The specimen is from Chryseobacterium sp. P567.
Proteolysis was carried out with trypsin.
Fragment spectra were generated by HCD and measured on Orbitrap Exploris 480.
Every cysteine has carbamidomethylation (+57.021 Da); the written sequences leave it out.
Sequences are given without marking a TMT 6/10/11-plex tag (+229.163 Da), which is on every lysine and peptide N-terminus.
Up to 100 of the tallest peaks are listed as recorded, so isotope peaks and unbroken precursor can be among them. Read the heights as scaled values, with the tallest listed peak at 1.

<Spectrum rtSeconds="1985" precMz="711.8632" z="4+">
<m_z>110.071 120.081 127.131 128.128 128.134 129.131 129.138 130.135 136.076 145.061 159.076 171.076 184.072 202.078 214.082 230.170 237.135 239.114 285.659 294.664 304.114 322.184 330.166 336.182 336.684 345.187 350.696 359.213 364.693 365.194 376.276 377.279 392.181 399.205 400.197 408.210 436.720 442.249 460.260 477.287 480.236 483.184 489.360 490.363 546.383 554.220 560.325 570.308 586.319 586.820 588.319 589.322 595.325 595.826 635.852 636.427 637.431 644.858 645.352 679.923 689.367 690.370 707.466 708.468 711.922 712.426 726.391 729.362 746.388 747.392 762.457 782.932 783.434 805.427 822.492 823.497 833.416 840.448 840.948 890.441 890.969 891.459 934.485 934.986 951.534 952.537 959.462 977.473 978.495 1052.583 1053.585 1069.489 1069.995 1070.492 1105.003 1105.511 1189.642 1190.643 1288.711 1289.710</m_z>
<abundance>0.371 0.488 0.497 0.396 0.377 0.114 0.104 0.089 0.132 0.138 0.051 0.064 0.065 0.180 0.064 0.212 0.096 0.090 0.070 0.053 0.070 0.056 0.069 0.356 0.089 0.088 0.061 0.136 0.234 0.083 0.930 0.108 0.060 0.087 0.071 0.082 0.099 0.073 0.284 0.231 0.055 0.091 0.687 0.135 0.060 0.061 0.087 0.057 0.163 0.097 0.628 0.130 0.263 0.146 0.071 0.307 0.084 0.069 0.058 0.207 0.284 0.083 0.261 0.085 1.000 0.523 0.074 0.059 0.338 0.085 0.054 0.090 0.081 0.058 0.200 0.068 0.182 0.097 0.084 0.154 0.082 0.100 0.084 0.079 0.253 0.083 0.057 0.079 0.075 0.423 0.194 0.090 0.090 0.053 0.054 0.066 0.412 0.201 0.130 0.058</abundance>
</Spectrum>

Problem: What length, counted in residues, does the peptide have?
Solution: Number of residues: 22.

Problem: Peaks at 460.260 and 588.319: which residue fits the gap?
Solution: Gap 128.059: glutamine (Q), residue mass 128.059.

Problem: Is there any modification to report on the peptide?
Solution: The answer is no.

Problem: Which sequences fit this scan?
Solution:
1. ETQTGSGSSTDLYVHTEDAFLK | 0.99

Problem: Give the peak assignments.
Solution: 110.071 -> imm H, 120.081 -> imm F, 127.131 -> reporter ion, 128.128 -> reporter ion, 128.134 -> reporter ion, 129.131 -> reporter ion, 129.138 -> reporter ion, 130.135 -> reporter ion, 136.076 -> imm Y, 145.061 -> int. GS, 159.076 -> int. TG, 230.170 -> intact tag, 237.135 -> int. VH, 239.114 -> int. HT, 304.114 -> int. STD, 330.166 -> int. TDL, 359.213 -> b1, 376.276 -> y1, 377.279 -> y1+i, 392.181 -> int. DLY, 400.197 -> int. YVH, 442.249 -> b2-18, 460.260 -> b2, 483.184 -> int. HTED, 489.360 -> y2, 490.363 -> y2+i, 560.325 -> a3, 570.308 -> b3-18, 586.319 -> y8-18(2+), 586.820 -> y8-18(2+)+i, 588.319 -> b3, 589.322 -> b3+i, 595.325 -> y8(2+), 595.826 -> y8(2+)+i, 635.852 -> y9-18(2+), 636.427 -> y3, 637.431 -> y3+i, 644.858 -> y9(2+), 689.367 -> b4, 690.370 -> b4+i, 707.466 -> y4, 708.468 -> y4+i, 726.391 -> y10(2+), 729.362 -> b5-17, 746.388 -> b5, 747.392 -> b5+i, 782.932 -> y11(2+), 783.434 -> y11(2+)+i, 805.427 -> a6, 822.492 -> y5, 823.497 -> y5+i, 833.416 -> b6, 840.448 -> y12(2+), 840.948 -> y12(2+)+i, 890.441 -> b7, 890.969 -> y13(2+), 934.485 -> y14(2+), 934.986 -> y14(2+)+i, 951.534 -> y6, 952.537 -> y6+i, 959.462 -> b8-18, 977.473 -> b8, 1052.583 -> y7, 1053.585 -> y7+i, 1069.489 -> b18(2+), 1069.995 -> b18(2+)+i, 1070.492 -> b18(2+)+2i, 1105.003 -> b19(2+), 1105.511 -> b19(2+)+i, 1189.642 -> y8, 1190.643 -> y8+i, 1288.711 -> y9, 1289.710 -> y9+i